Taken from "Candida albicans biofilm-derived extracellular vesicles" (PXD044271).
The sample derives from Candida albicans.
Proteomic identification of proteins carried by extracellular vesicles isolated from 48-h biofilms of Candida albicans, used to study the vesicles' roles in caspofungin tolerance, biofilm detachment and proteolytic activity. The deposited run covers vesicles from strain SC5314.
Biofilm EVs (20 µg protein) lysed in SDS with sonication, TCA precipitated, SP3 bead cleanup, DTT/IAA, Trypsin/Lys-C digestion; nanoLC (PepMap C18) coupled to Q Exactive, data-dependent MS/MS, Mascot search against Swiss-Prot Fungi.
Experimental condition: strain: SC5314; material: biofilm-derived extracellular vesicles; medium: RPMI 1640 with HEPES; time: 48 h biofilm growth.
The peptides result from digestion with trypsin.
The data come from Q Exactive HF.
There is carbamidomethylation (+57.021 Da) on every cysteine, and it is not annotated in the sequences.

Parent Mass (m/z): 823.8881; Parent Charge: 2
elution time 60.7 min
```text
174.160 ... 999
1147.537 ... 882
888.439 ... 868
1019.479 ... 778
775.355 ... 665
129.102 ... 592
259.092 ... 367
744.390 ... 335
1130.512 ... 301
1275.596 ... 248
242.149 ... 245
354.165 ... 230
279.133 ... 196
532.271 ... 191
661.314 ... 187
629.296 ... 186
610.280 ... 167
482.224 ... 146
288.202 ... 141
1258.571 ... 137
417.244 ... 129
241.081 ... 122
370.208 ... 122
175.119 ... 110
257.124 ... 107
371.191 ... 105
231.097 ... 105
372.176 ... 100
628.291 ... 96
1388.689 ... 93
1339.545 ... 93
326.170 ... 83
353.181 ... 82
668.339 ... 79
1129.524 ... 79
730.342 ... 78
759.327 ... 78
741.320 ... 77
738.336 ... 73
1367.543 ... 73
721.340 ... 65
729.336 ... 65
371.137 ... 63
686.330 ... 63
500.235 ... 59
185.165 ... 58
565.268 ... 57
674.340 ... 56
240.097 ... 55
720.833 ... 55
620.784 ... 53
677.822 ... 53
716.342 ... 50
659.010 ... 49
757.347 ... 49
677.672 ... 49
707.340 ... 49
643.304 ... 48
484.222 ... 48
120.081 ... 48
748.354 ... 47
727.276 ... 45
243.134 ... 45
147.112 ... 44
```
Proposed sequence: EELQQMLNEDELR, confident
Chemical formula: C67H111N19O27S
Calculated mass: 1645.7618 Da
Cleavages seen: 11 of 12
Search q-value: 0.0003
Protein: ADP-ribosylation factor (ARF2, Q5AND9)
Position in protein: 105-117
Observed mass: 1645.762 Da
Stretches of unproven order: none
Identified fragments: 1147.537 y(9), 888.439 y(7), 1019.479 y(8), 775.355 y(6), 259.092 b(2), 1130.512 y(9)-17, 1275.596 y(10), 242.149 internal LQ, 354.165 b(3)-18, 532.271 y(4), 661.314 y(5), 629.296 y(10)-18(2+), 610.280 b(5)-18, 482.224 b(4)-18, 288.202 y(2), 1258.571 y(10)-17, 417.244 y(3), 241.081 b(2)-18, 370.208 internal LQQ, 175.119 y(1), 257.124 internal QQ, 371.191 internal ELQ, 231.097 a(2), 372.176 b(3), 628.291 b(5), 1388.689 y(11), 353.181 internal ELQ-18, 1129.524 y(9)-18, 759.327 b(6), 741.320 b(6)-18, 686.330 y(11)-17(2+), 500.235 b(4), 565.268 y(9)-18(2+), 757.347 y(6)-18, 643.304 y(5)-18, 243.134 internal EL